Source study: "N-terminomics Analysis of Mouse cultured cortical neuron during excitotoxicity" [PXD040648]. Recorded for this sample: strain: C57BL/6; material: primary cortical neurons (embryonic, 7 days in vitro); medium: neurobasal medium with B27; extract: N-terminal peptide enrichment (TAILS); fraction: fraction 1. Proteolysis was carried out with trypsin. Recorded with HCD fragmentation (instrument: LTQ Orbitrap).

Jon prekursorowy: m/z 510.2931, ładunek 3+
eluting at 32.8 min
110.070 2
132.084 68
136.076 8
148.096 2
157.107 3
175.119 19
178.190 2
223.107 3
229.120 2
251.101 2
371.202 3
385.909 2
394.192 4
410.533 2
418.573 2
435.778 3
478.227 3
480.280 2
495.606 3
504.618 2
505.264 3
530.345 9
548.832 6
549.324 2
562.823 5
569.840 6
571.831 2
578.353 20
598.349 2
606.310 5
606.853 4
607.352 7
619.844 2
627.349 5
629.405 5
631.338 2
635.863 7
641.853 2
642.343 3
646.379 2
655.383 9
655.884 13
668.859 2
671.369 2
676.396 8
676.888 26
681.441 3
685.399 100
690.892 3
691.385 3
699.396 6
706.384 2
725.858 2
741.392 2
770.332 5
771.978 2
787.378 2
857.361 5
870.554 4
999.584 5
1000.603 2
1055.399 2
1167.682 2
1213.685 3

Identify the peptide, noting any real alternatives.
[Dimethyl]-MVDREQLVQK[Dimethyl]AR (prob. 90%)

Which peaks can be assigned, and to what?
y1 = 175.119, y4 = 530.345, y5 = 629.405, y7 = 870.554, y7^2 = 435.778, y8 = 999.584, y9^2 = 578.353, y10^2 = 635.863, y11^2 = 685.399, b6 = 787.378, b6^2 = 394.192, y1-18 = 157.107, y9-17^2 = 569.840, y10-17^2 = 627.349, y11-18^2 = 676.396, y11-17^2 = 676.888, a1 = 132.084, p-17^3 = 504.618, internal VDR = 371.202

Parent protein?
14-3-3 protein gamma (Ywhag, P61982), residues 1 to 12.

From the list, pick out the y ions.
y1, y4, y5, y7, y8, y9, y10 and y11.

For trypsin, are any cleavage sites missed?
Yes; the enzyme missed 1, after R4.

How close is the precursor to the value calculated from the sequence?
Using the theoretical m/z of 510.2925, one obtains an error of +1.3 ppm.